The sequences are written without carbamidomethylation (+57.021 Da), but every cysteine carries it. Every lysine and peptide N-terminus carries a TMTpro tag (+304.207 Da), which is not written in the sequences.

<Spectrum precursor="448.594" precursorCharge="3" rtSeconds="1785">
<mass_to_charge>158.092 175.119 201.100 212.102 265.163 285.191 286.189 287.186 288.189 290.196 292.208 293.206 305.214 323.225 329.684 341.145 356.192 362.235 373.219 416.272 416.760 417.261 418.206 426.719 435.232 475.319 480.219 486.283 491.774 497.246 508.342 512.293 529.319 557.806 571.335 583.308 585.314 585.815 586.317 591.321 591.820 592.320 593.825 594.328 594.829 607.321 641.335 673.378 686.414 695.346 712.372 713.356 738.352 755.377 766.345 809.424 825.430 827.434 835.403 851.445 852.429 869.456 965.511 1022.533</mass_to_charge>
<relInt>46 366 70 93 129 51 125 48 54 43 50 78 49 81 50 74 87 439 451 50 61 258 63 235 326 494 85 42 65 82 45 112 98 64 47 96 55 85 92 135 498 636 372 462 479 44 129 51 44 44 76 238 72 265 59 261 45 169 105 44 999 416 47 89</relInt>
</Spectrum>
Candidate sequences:
1. GIPNERPTR (near certain, 99%)
PTMs: only the fixed ones
Calculated mass: 1342.7642 Da
Explained intensity: 49%
Order not shown by the fragments: P3-N4, P7-T8
Assigned peaks: 158.092 [y1-NH3+], 175.119 [y1+], 212.102 [internal PN], 265.163 [y4++], 305.214 [intact tag], 329.684 [y5++], 341.145 [internal PNE], 356.192 [y3-NH3+], 362.235 [b1+], 373.219 [y3+], 426.719 [y7-NH3++], 435.232 [y7++], 475.319 [b2+], 486.283 [b6++], 491.774 [y8++], 497.246 [internal PNER], 512.293 [y4-NH3+], 529.319 [y4+], 641.335 [y5-NH3+], 686.414 [b4+], 695.346 [internal PNERPT], 755.377 [y6-NH3+], 851.445 [y7-H2O+], 852.429 [y7-NH3+], 869.456 [y7+], 965.511 [y8-NH3+]

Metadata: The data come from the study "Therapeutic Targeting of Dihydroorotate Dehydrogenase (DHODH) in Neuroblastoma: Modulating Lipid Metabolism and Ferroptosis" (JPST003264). The sample is from Homo sapiens. The study tests whether the multi-kinase inhibitor Regorafenib acts through DHODH inhibition in neuroblastoma. Proteomes of SK-N-BE(2)C cells treated with Regorafenib or DMSO were compared with DHODH shRNA knockdown and LacZ control cells, three biological replicates each. All samples were multiplexed in one TMTpro 18-plex set and fractionated. Cells lysed in SDC/SLS phase-transfer buffer, reduced, alkylated, Lys-C/trypsin digested, TMTpro 18-plex labelled, pooled, high-pH reversed-phase fractionated into 8 fractions; nano-LC C18 50 min gradient, Orbitrap Fusion Lumos DDA HCD MS2. Experimental condition: strain: SK-N-BE(2)C; material: cells; medium: DMEM with 10% fetal bovine serum; mixed conditions: Regorafenib vs DMSO vehicle, DHODH shRNA knockdown vs LacZ control; fraction: fraction 7. The digest was prepared with trypsin. MS instrument: Orbitrap Fusion Lumos | fragmentation: HCD.